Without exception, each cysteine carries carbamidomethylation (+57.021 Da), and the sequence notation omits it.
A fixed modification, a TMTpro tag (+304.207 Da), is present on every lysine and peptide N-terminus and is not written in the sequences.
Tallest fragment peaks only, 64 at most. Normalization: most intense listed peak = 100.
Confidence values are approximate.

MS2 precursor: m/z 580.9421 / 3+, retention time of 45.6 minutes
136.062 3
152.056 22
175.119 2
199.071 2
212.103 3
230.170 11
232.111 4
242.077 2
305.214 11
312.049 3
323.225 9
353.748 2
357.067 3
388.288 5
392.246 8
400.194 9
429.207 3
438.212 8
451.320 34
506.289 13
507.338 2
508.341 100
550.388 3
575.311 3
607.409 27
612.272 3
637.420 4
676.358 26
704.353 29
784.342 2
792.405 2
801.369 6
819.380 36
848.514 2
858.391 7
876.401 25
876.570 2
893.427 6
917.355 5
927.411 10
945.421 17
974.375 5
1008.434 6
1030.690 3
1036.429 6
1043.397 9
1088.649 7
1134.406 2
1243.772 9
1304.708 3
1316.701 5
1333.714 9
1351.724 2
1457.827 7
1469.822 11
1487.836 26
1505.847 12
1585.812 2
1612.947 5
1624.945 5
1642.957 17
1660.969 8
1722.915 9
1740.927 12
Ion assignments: cleaved tag at 305.214 | b1 at 392.246 | y1 at 451.320 | b2 at 506.289 | y2 at 508.341 | b3-H3PO4 at 575.311 | y3 at 607.409 | b4-H3PO4 at 704.353 | b5-H3PO4 at 819.380 | b6-H3PO4 at 876.401 | b5 at 917.355 | b6 at 974.375 | b7-H3PO4 at 1036.429 | b7 at 1134.406
Top hit: SNS(ph)EDGCVGK, 0.99
Mods: phosphorylation on S3 | Molecular formula: C55[13C]14H116N15[15N]4O28PS | Intensity explained: 46% | Bonds covered: 7 of 9 | Protein: SAM and SH3 domain-containing protein 1 (Sash1, P59808) | Species: Mus musculus | Order not shown by the fragments: S3-D5

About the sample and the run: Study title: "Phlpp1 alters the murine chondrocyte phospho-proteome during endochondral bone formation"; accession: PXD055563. Species sampled: Mus musculus. Experimental condition: material: chondrocytes; extract: phosphopeptide enriched (Fe-NTA); fraction: 12. Cleaved with trypsin. Measurements were performed with Orbitrap Fusion Lumos as the instrument.